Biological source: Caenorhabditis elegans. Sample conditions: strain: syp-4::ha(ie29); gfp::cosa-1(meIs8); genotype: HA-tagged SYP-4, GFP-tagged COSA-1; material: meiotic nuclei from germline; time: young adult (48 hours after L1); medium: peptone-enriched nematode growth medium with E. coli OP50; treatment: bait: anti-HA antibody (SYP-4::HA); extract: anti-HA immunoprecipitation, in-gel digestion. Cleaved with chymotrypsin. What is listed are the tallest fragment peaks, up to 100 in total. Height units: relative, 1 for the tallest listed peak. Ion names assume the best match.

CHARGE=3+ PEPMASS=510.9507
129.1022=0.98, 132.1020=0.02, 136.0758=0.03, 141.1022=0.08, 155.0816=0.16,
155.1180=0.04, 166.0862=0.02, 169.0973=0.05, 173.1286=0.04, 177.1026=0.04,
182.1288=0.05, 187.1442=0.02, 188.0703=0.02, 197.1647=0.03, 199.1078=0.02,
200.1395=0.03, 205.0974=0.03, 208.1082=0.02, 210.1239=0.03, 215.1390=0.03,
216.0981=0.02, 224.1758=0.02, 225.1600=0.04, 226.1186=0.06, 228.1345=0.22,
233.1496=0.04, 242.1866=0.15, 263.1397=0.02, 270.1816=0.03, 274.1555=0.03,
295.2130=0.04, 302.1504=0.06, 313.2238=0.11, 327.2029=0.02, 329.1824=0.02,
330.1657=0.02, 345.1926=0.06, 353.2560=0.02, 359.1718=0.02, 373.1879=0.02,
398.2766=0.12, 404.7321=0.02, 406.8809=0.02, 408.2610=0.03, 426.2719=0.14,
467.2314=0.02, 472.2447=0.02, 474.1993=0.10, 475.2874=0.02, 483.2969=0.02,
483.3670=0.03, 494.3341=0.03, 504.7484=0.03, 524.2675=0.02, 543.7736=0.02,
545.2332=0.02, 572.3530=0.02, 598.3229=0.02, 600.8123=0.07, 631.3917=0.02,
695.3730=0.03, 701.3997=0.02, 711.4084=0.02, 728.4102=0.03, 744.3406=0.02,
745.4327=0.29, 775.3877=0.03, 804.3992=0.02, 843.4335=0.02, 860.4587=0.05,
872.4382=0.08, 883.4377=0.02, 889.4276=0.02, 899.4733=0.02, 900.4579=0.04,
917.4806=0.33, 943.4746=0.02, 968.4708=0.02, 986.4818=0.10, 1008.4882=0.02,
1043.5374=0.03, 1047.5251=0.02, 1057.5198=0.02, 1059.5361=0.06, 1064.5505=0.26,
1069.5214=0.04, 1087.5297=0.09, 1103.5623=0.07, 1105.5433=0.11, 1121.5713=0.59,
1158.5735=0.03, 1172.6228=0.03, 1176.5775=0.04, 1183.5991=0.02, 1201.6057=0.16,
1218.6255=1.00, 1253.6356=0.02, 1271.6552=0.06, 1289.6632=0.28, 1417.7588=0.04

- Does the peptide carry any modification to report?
  No modifications to list.

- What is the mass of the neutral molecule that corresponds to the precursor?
  The expression (m/z − 1.00728) × 3 evaluates to 1529.830 Da.

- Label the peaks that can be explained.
  132.10 y1 +L; 233.15 y2 +T; 475.29 y4 +KN; 631.39 y5 +R; 745.43 y6 +N; 860.46 y7 +D; 917.48 y8 +G; 1064.55 y9 +F; 1121.57 y10 +G; 1218.63 y11 +P; 406.88 y11+++; 1289.66 y12 +A; 1417.76 y13 +K; 242.19 b2 +IK; 313.22 b3 +A; 900.46 b9; 215.14 y2-H2O; 329.18 y3-H2O; 330.17 y3-NH3; 728.41 y6-NH3; 843.43 y7-NH3; 899.47 y8-H2O; 1047.53 y9-NH3; 524.27 y9-NH3++; 1103.56 y10-H2O; 1201.61 y11-NH3; 600.81 y11-H2O++; 1271.66 y12-H2O; 224.18 b2-H2O; 225.16 b2-NH3; 295.21 b3-H2O; 883.44 b9-NH3; 141.10 int. AP-CO; 155.08 int. PG; 169.10 int. AP; 177.10 int. GF-CO; 200.14 int. KA; 205.10 int. GF; 216.10 int. NT; 226.12 int. APG; 302.15 int. PGF; 359.17 int. PGFG; 373.19 int. APGF; 474.20 int. PGFGD

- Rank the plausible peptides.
  IKAPGFGDNRKNTL, probability 99%